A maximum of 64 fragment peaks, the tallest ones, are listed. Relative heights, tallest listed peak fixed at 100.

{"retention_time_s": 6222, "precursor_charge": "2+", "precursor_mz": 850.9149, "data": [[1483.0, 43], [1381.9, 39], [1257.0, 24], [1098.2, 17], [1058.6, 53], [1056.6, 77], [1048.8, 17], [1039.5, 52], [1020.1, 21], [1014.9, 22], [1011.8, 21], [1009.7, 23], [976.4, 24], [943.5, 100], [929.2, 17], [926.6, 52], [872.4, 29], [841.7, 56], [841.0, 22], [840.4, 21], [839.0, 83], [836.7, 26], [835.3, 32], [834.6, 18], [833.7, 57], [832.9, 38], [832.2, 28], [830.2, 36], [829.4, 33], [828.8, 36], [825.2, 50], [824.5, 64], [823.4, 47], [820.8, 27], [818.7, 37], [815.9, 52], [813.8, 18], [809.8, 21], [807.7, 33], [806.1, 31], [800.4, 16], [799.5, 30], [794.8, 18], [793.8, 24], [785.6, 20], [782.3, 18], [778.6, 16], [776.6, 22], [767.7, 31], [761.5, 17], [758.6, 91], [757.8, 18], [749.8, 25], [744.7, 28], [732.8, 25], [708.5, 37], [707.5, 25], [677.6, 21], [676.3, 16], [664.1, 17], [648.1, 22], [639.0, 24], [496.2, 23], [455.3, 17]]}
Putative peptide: AISEELDNALN[Ammonia-loss]DITSL
Assignment confidence: unlikely
Neutral mass: 1699.815 Da
Peak labels: 829.4 -> y8, 943.5 -> y9, 1058.6 -> y10, 872.4 -> b8, 1056.6 -> b10, 1381.9 -> b13, 1483.0 -> b14, 758.6 -> y7 or b7, 841.7 -> prec-H2O++

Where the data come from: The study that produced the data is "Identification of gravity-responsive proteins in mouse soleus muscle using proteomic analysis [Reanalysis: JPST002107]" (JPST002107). Organism: Mus musculus. The sample: strain: C57BL/6J; material: soleus muscle; treatment: hypergravity. Proteolysis: trypsin. Recorded on LTQ Orbitrap Elite. MS2 resolution: low (0.5 m/z tolerance).